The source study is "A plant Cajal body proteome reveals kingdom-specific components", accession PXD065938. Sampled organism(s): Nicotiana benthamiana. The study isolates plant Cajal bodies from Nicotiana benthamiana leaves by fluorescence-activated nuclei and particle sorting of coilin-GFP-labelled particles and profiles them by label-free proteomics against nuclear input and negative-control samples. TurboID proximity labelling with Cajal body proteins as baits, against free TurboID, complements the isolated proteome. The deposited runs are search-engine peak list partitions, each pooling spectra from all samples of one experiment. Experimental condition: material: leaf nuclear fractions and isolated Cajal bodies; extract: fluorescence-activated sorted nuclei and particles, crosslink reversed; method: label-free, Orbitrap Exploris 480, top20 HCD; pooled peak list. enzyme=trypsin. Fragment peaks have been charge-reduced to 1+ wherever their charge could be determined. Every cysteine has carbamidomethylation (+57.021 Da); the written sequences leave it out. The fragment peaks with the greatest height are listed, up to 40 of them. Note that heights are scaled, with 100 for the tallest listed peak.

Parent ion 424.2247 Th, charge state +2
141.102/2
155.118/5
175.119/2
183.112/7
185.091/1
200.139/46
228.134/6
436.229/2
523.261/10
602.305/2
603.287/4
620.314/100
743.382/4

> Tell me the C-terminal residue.
Residue: arginine (R).

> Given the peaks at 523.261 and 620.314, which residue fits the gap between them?
A gap of 97.053 fits proline (P), residue mass 97.053.

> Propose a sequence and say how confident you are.
NLPSNFR 0.98

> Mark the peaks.
- y1, 175.119
- PS internal, 185.091
- a2, 200.139
- b2, 228.134
- y3, 436.229
- y4, 523.261
- y5-H2O, 602.305
- y5-NH3, 603.287
- y5, 620.314